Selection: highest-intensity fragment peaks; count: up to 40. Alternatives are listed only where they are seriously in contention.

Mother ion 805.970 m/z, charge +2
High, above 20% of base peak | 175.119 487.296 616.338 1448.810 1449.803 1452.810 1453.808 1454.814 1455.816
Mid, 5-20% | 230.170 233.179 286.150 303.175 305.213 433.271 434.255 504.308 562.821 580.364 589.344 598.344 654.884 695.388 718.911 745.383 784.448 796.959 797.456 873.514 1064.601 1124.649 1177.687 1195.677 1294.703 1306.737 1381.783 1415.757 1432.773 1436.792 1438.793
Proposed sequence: [+304.2071]-EK[+304.2071]EEAIQR
Confidence: confident
Calculated mass: 1609.9285 Da
Bonds covered: 7 of 7
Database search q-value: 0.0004
Source protein: Formin-like protein 2 (FMNL2, Q96PY5)
Location: 457-464
Measured neutral mass: 1609.925 Da
Order taken from the database: none
Matched peaks: y(1) at 175.119, y(2)-NH3 at 286.150, y(2) at 303.175, whole tag at 305.213, b(1) at 434.255, y(4) at 487.296, b(4)++ at 562.821, y(7)++ at 589.344, b(5)++ at 598.344, y(5) at 616.338, b(6)++ at 654.884, b(7)++ at 718.911, y(6) at 745.383, precursor-H2O++ at 796.959, precursor-NH3++ at 797.456, b(4) at 1124.649, y(7) at 1177.687, b(5) at 1195.677

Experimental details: Species of origin: Homo sapiens. The sample: run type: fraction series; material: spinal cord tissue; extract: high-pH reversed-phase peptide fraction; fraction: 57. Proteins were subjected to digestion with trypsin. The fragmentation method was HCD, and the measurements were made on Orbitrap Astral.